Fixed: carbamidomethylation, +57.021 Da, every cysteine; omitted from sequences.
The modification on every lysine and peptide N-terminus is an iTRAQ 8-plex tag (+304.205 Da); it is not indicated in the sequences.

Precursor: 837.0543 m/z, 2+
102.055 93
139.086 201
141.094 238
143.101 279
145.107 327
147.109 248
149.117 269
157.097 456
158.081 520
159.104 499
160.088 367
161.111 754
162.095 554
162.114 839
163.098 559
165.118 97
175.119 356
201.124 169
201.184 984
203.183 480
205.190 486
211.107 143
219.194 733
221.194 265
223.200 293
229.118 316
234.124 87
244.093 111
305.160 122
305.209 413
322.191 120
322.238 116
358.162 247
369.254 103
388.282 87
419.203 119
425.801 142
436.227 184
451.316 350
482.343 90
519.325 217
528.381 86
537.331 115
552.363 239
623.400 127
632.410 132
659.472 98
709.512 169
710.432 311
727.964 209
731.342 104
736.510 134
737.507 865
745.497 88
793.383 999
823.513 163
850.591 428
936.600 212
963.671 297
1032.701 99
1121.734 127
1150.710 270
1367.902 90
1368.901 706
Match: KLISATK (99%)
Modifications: only the fixed ones
Molecular formula: C55[13C]21H137N18[15N]3O19
Theoretical neutral mass: 1672.1015 Da
Error: -4.5 ppm
Explained intensity: 20%
Bonds covered: 6 of 6
From protein: Heat shock protein 90 (Q5DK78)
Taxon: Phaeodactylum tricornutum
Neutral mass: 1672.094 Da
Stretches of unproven order: none
Ion assignments:
305.21,tag ion
451.32,y1
552.36,y2
623.40,y3
709.51,a1
710.43,y4
737.51,b1
823.51,y5
850.59,b2
936.60,y6
963.67,b3
1032.70,b4-H2O
1121.73,b5

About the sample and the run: The material is from Phaeodactylum tricornutum. Conditions of this sample: material: cells. The sample was digested using trypsin. Instrument: LTQ Orbitrap Velos.